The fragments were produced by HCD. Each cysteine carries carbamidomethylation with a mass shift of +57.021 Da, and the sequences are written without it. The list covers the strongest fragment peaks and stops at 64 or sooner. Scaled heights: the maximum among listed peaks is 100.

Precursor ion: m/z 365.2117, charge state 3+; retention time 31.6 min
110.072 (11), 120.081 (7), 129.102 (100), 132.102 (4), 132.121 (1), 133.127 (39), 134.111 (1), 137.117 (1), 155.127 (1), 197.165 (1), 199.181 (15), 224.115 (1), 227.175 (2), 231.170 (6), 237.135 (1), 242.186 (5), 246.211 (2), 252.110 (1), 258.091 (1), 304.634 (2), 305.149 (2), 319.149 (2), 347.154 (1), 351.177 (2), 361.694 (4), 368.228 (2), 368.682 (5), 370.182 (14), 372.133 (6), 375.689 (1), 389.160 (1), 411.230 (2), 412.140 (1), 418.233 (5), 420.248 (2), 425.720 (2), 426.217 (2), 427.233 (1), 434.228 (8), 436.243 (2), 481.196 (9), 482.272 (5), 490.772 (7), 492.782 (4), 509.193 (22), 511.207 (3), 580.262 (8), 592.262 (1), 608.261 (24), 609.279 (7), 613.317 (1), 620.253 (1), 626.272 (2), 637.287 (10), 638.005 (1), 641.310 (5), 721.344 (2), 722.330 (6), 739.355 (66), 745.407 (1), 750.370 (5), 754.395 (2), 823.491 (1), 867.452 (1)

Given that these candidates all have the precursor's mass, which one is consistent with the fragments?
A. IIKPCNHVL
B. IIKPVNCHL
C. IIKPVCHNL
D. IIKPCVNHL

A, namely IIKPCNHVL.

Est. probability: 0.99
Peaks accounted for: 132.102: y1; 231.170: y2; 368.228: y3; 482.272: y4; 739.355: y6; 370.182: y6²⁺; 867.452: y7; 434.228: y7²⁺; 490.772: y8²⁺; 227.175: b2; 722.330: y6-NH3; 425.720: y7-NH3²⁺; 199.181: a2; 351.177: internal NHV; 372.133: internal PCN; 412.140: internal CNH; 509.193: internal PCNH; 511.207: internal CNHV; 608.261: internal PCNHV; 110.072: imm(H)